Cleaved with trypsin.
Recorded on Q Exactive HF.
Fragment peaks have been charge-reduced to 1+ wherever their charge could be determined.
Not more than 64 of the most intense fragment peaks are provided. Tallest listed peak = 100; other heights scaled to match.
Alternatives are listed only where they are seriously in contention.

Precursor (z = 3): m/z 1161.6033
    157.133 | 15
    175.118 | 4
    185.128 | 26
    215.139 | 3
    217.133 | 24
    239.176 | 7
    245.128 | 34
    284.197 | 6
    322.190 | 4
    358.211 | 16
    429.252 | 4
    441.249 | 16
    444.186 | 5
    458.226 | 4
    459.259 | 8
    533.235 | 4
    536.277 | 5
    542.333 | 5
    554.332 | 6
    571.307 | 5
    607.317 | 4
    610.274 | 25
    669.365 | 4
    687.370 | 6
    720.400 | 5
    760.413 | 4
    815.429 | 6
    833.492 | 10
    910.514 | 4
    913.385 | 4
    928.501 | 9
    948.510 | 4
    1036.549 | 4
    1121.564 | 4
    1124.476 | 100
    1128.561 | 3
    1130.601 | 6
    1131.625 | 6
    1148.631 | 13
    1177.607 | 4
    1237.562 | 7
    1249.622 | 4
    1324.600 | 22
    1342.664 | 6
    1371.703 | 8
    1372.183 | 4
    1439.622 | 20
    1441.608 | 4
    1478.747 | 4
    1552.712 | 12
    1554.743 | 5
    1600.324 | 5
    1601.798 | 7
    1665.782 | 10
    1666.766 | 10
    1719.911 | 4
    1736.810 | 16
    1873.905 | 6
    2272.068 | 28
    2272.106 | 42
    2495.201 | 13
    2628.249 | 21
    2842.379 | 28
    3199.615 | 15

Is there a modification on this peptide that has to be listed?
Yes. What should be reported: carbamidomethylation on C29.

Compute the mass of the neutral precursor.
It comes to 3481.788 Da, via (m/z − 1.00728) × 3.

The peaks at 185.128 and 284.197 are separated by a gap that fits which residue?
Delta = 99.069; match: valine (V) (residue mass 99.068).

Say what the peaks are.
175.118 → y1 +R
322.190 → y2 +F
610.274 → y4 +QC(+57.02)
913.385 → y7 +STD
1124.476 → y9 +PN
1237.562 → y10 +L
1324.600 → y11 +S
1439.622 → y12 +D
1552.712 → y13 +L
1665.782 → y14 +L
1736.810 → y15 +A
1873.905 → y16 +H
2272.106 → y20
2628.249 → y23 +DQI
2842.379 → y25 +TI
3199.615 → y28 +PFI
1600.324 → y28^2
185.128 → b2 +AL
284.197 → b3 +V
2495.201 → y22-H2O
157.133 → a2
215.139 → internal IT
217.133 → internal PF-CO
245.128 → internal PF
358.211 → internal PFI
458.226 → internal TIDQ
459.259 → internal PFIT
607.317 → internal PSTLHA
687.370 → internal PFITID

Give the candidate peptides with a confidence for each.
ALVPFITIDQIPSTLHALLDSLPNSTDQC(+57.02)FR
Match confidence: secure

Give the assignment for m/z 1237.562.
mz=1237.562; ion=y10; description=the last 10 residues (LPNSTDQCFR), charge 1+